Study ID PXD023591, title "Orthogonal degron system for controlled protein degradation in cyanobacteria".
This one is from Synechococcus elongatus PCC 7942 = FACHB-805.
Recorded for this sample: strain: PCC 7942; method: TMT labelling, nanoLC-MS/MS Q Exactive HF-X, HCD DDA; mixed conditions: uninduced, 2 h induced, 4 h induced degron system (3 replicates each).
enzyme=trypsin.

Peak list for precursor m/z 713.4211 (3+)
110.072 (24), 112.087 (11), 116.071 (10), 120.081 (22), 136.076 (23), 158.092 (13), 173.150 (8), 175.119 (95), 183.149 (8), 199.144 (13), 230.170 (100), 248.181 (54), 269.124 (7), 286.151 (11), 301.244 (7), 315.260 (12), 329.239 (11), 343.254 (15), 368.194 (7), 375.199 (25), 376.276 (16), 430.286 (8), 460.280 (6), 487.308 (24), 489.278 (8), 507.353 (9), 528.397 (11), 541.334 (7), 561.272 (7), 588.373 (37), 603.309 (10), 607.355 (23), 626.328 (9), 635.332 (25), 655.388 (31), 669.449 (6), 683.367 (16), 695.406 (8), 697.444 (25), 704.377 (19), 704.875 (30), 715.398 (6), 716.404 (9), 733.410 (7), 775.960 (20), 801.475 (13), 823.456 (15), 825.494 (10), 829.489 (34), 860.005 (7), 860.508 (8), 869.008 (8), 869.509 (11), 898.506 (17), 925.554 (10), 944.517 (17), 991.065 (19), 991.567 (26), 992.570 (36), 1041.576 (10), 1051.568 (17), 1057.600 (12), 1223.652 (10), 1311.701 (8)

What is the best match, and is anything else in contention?
[TMT6plex]-LSGPLLDRIDLQVSVQR
Match probability: 99%
Lower-ranked matches: none

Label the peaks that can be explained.
immonium R-17 (112.087), y1-17 (158.092), y1 (175.119), intact tag (230.170), y2-17 (286.151), a1 (315.260), b1 (343.254), b2 (430.286), b3 (487.308), y4 (489.278), b8(2+) (541.334), y10(2+) (607.355), b10(2+) (655.388), a5 (669.449), b5 (697.444), y6 (716.404), b12(2+) (775.960), b13(2+) (825.494), y7 (829.489), b14-18(2+) (860.005), b14-18(2+) isotope (860.508), b14(2+) (869.008), b14(2+) isotope (869.509), y16(2+) (898.506), b7 (925.554), y8 (944.517), y9 (1057.600), y11-17 (1311.701)

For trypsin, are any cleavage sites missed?
The missed-cleavage count is 1, with no cut after R8.

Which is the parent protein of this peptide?
Mg chelatase-related protein (Synpcc7942_1391, Q31NE8), residues 381 to 397.